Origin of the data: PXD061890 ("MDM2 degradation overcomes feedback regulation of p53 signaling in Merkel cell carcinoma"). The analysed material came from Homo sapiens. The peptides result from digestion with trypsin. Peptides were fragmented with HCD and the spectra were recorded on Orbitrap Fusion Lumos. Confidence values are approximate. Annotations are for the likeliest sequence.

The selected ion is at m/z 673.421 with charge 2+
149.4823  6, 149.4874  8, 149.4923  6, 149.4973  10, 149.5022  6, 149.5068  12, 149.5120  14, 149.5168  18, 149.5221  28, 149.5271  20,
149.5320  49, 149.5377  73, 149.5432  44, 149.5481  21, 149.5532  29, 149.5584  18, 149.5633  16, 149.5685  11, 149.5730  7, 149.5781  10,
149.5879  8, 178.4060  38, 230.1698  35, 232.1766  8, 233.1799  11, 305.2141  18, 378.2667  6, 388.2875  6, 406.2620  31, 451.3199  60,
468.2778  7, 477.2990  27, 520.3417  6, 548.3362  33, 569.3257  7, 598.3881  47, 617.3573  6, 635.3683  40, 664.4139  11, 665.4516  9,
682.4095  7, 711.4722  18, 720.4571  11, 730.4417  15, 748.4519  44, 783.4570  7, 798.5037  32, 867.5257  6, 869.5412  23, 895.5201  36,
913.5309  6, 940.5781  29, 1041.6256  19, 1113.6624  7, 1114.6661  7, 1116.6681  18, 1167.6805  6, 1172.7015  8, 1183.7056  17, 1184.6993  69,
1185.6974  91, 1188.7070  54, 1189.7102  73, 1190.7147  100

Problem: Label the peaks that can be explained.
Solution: y_1 (451.3199), y_2 (598.3881), b_5 (748.4519), b_4 (635.3683), b_6 (895.5201), b_3 (548.3362), y_4 (798.5037), y_3 (711.4722), whole tag (305.2141), b_5-H2O (730.4417), a_5 (720.4571), parent-H2O++ (664.4139), a_3 (520.3417), b_4-H2O (617.3573), y_5-H2O (867.5257)

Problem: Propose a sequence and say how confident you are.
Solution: (tmtpro)-GVSSLFK(tmtpro), probability 90%

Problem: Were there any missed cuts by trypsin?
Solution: Missed sites: 0.

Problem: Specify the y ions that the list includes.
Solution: y1, y2, y3 and y4.

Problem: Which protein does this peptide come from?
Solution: Guanylate-binding protein 6 (GBP6, Q6ZN66), residues 621 to 627.